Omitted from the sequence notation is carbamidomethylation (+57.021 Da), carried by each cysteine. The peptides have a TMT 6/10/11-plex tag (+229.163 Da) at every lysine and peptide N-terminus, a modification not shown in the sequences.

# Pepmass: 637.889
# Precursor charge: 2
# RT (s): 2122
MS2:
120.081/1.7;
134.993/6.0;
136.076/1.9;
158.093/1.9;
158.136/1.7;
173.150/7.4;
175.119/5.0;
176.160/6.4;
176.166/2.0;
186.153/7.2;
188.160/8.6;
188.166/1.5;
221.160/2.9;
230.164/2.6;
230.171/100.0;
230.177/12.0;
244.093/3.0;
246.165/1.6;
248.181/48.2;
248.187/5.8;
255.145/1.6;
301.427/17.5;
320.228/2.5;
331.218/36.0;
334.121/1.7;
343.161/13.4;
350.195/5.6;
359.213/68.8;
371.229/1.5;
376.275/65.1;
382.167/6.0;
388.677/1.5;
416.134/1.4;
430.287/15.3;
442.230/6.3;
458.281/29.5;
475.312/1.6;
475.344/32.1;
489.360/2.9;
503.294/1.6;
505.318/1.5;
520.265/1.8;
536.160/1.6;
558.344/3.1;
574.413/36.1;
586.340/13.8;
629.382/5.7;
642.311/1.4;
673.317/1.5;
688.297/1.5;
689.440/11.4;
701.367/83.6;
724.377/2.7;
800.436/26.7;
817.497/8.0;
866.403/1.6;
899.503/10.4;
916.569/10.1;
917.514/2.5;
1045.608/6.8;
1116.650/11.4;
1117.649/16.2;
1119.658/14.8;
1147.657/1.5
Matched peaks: 230.171 -> whole tag, 244.093 -> internal QD, 331.218 -> a(1), 343.161 -> internal VQD, 359.213 -> b(1), 376.275 -> y(1), 430.287 -> a(2), 442.230 -> internal VQDV, 458.281 -> b(2), 475.344 -> y(2), 558.344 -> a(3), 574.413 -> y(3), 586.340 -> b(3), 629.382 -> precursor-NH3^2, 689.440 -> y(4), 701.367 -> b(4), 800.436 -> b(5), 817.497 -> y(5), 899.503 -> b(6), 916.569 -> y(6)
Match: EVQDVVK, probability 0.99
Elemental formula: C51[13C]8H101N11[15N]2O17
Monoisotopic mass: 1273.7647 Da
Bonds covered: 6 of 6
Protein match: Adhesion G protein-coupled receptor B2 (Adgrb2, Q8CGM1)
Protein's organism: Mus musculus
Observed mass: 1273.763 Da
Order taken from the database: none

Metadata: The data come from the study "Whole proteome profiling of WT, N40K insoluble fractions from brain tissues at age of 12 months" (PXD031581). The specimen is from Mus musculus. Proteins were proteolysed with trypsin. How were the spectra acquired? On Q Exactive HF, using HCD.